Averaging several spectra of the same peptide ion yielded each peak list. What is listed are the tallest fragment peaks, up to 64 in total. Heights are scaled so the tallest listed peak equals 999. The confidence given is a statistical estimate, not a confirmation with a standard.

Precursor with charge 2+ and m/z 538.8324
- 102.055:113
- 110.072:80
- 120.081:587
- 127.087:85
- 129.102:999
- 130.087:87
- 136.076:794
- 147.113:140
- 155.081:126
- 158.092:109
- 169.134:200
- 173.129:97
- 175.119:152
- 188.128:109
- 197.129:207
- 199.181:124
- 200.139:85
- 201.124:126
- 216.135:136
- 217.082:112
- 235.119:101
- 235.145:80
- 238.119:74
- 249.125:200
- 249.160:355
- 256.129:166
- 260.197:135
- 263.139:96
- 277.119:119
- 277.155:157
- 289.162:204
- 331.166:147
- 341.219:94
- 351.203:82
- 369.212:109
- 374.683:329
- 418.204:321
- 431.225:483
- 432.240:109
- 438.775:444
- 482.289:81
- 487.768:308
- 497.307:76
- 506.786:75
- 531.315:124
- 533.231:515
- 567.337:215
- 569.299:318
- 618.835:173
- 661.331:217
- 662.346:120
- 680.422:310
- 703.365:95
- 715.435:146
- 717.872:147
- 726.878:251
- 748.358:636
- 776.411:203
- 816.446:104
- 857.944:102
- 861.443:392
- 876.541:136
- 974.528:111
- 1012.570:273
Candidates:
  ISPVIAAIHR, 90%
Bonds covered: 5 of 9
Source protein: Putative uncharacterized protein YdfE (ydfE, Q47138)
Residues: 232-241
Protein's organism: Escherichia coli
Stretches of unproven order: P3-V4, A6-H9
Explained peaks: {"175.119": "y1", "567.337": "y5", "680.422": "y6", "876.541": "y8", "438.775": "y8++", "482.289": "y9++", "201.124": "b2", "158.092": "y1-NH3", "173.129": "a2", "110.072": "H immonium"}

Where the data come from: The origin of the sample is Escherichia coli. Fragmentation used: HCD.